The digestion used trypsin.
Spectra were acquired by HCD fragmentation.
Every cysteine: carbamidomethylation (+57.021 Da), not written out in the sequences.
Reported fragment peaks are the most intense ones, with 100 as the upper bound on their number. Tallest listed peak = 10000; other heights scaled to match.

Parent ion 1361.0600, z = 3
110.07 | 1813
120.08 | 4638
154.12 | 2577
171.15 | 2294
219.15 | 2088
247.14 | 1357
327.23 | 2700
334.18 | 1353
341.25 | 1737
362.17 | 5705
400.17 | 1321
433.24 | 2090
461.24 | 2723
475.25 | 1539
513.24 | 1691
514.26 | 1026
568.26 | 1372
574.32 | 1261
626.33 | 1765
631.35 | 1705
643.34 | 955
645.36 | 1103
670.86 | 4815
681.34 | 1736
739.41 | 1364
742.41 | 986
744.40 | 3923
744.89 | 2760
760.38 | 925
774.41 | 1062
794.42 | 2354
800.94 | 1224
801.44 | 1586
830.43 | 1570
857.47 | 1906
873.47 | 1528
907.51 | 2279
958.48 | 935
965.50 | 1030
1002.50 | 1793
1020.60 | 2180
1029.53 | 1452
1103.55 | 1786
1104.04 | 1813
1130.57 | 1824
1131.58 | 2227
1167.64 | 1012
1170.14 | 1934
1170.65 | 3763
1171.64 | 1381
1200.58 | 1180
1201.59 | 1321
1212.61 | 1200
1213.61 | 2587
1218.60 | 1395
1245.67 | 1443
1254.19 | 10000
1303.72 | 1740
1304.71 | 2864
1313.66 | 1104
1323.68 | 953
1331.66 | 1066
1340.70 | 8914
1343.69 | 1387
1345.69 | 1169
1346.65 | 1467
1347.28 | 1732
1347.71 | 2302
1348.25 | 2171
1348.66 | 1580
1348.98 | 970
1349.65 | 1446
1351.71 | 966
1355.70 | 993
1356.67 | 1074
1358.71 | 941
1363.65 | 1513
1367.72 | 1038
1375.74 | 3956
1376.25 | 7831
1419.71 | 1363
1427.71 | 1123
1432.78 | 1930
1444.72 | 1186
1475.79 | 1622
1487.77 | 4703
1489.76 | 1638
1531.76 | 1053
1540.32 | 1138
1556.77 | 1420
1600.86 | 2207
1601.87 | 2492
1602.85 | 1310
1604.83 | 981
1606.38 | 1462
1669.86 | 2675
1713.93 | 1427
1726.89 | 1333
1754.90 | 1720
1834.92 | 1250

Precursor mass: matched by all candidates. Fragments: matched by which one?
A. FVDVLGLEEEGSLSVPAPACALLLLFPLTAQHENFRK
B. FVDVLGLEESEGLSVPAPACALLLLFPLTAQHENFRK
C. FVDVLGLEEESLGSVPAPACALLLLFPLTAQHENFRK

FVDVLGLEEESLGSVPAPACALLLLFPLTAQHENFRK, labeled C.

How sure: 0.99
Matched peaks:
imm. H 110.07
imm. F 120.08
a(2) 219.15
b(2) 247.14
a(3) 334.18
b(3) 362.17
int. APAC 400.17
a(4) 433.24
b(4) 461.24
int. PAPACA 568.26
b(5) 574.32
int. PACALL 626.33
b(6) 631.35
y(11) 2+ 670.86
y(12) 2+ 744.40
y(13) 2+ 800.94
y(13) 2+ M+1 801.44
y(6) 830.43
y(14) 2+ 857.47
b(8) 873.47
y(7) 958.48
b(9) 1002.50
y(8) 1029.53
y(9) 1130.57
b(10) 1131.58
y(20) 2+ 1170.14
b(11)-H2O 1200.58
b(11)-H2O M+1 1201.59
b(11) 1218.60
y(22)-NH3 2+ 1245.67
y(22) 2+ 1254.19
y(23) 2+ 1303.72
b(12)-H2O 1313.66
y(11)-NH3 1323.68
b(12) 1331.66
y(11) 1340.70
y(25) 2+ 1375.74
y(25) 2+ M+1 1376.25
y(27) 2+ 1475.79
y(12) 1487.77
y(28) 2+ 1540.32
b(15)-H2O 1556.77
y(13) 1600.86
y(13) M+1 1601.87
y(29) 2+ 1604.83
y(14) 1713.93